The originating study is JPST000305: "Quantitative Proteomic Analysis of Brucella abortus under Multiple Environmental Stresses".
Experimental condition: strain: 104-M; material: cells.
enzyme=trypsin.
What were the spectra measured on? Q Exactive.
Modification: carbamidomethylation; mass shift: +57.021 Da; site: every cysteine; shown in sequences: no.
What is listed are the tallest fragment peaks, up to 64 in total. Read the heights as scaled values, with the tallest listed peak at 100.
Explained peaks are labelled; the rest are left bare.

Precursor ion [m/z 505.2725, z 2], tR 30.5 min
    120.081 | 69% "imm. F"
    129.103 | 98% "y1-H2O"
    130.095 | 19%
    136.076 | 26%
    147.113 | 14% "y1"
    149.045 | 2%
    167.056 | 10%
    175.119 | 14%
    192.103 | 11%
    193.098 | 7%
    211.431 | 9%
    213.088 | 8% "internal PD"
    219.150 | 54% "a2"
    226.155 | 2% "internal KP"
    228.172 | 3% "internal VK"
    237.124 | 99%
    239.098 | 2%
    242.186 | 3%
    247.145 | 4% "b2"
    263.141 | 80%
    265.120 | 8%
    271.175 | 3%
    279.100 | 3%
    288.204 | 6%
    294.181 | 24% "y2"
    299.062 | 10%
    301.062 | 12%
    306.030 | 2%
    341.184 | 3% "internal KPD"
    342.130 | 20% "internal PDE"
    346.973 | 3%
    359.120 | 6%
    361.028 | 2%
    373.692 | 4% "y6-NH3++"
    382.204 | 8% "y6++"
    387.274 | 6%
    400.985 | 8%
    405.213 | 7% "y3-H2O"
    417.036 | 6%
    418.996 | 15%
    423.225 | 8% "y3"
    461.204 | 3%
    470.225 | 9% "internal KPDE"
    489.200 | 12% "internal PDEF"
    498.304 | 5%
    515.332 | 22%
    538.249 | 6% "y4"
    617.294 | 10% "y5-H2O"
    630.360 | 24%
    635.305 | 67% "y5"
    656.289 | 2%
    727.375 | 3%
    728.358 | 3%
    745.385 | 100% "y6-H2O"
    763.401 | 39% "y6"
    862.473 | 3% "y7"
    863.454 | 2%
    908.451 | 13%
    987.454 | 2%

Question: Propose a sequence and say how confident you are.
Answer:
#1 FVKPDEFK (99%)
Probably co-isolated: TYDDQVLR (2+, m/z 505.25): 175.12 y1 | 265.12 b2 | 288.20 y2 | 387.27 y3 | 515.33 y4 | 630.36 y5 | 908.45 y7